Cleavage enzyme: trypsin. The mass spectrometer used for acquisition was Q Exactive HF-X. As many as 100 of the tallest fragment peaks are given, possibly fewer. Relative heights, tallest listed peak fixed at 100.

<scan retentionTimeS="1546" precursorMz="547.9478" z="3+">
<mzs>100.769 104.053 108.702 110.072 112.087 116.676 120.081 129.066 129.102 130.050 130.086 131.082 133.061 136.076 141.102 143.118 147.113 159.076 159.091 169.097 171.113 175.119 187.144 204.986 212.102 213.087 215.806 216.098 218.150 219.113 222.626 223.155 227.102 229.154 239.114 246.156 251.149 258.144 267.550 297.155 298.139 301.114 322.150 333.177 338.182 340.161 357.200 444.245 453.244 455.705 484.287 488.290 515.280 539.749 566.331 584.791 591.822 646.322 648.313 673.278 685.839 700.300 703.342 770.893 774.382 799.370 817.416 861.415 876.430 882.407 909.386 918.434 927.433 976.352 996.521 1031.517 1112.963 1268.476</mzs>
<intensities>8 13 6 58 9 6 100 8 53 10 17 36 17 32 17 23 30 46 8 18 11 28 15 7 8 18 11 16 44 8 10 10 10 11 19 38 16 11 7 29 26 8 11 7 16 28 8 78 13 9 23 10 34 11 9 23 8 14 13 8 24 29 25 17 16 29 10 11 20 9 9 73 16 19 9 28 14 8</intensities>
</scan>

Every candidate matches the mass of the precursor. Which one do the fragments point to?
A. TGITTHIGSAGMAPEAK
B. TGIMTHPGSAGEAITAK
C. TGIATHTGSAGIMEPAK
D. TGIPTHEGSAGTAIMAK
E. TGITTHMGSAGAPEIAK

A fits best.

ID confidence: 99%
Ion assignments: 444.245: y4; 918.434: y10; 110.072: immonium H; 129.102: y1-H2O; 159.076: b2; 218.150: y2; 131.082: a2; 515.280: y5; 147.113: y1; 297.155: b6-H2O 2+; 1031.517: y11; 340.161: internal TTH; 298.139: internal APE; 703.342: y7; 685.839: y14 2+; 584.791: y12 2+; 143.118: internal GI-CO; 239.114: internal TH; 169.097: internal AP; 770.893: y16 2+; 141.102: internal AP-CO; 130.086: y1-NH3; 251.149: internal HI; 216.098: internal GSA; 774.382: y8; 646.322: y6; 453.244: internal ITTH; 104.053: immonium M; 171.113: internal GI; 258.144: y5 2+; 861.415: y9; 322.150: internal TTH-H2O; 223.155: internal HI-CO; 222.626: y4 2+; 227.102: internal PE; 129.066: internal AG